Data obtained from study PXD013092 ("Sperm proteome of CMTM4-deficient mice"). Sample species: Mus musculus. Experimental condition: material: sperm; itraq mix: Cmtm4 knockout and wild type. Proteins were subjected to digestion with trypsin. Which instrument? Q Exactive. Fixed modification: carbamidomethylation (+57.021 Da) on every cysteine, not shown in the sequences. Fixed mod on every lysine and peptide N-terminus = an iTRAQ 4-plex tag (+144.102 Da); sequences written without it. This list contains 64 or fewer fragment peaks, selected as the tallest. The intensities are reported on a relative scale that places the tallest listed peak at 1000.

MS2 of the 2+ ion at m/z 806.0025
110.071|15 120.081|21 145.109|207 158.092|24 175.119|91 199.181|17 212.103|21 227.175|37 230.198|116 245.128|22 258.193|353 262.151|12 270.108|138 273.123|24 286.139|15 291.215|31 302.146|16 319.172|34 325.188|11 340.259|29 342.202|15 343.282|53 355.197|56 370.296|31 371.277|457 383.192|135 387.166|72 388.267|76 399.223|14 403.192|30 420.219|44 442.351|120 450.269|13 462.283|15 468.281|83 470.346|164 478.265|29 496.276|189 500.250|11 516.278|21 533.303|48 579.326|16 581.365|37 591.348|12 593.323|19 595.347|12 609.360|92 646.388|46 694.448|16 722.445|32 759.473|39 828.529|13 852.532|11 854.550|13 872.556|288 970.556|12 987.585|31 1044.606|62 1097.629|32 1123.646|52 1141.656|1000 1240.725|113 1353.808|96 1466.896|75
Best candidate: LLVPGDLLILTGSR
ID confidence: 99%
Alternatives: none close
Chemical formula: C71[13C]3H131N18[15N]O20
Monoisotopic mass: 1609.9889 Da
Error: +1.0 ppm
Share of listed intensity explained: 84%
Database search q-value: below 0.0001
From protein: Probable cation-transporting ATPase 13A4 (Atp13a4, Q5XF90)
Location: 280-293
Species: Mus musculus
Measured neutral mass: 1609.990 Da
Marked peaks: 175.119 (y(1)+) | 262.151 (y(2)+) | 319.172 (y(3)+) | 420.219 (y(4)+) | 533.303 (y(5)+) | 646.388 (y(6)+) | 759.473 (y(7)+) | 872.556 (y(8)+) | 987.585 (y(9)+) | 1044.606 (y(10)+) | 1141.656 (y(11)+) | 1240.725 (y(12)+) | 1353.808 (y(13)+) | 258.193 (b(1)+) | 371.277 (b(2)+) | 470.346 (b(3)+) | 852.532 (b(7)+) | 158.092 (y(1)-NH3+) | 302.146 (y(3)-NH3+) | 403.192 (y(4)-NH3+) | 516.278 (y(5)-NH3+) | 854.550 (y(8)-H2O+) | 970.556 (y(9)-NH3+) | 1123.646 (y(11)-H2O+) | 230.198 (a(1)+) | 343.282 (a(2)+) | 442.351 (a(3)+) | 199.181 (int. LL-CO) | 227.175 (int. LL) | 270.108 (int. PGD) | 286.139 (int. GDL) | 340.259 (int. LLI) | 342.202 (int. DLL) | 383.192 (int. PGDL) | 399.223 (int. GDLL) | 496.276 (int. PGDLL) | 609.360 (int. PGDLLI) | 145.109 (tag ion)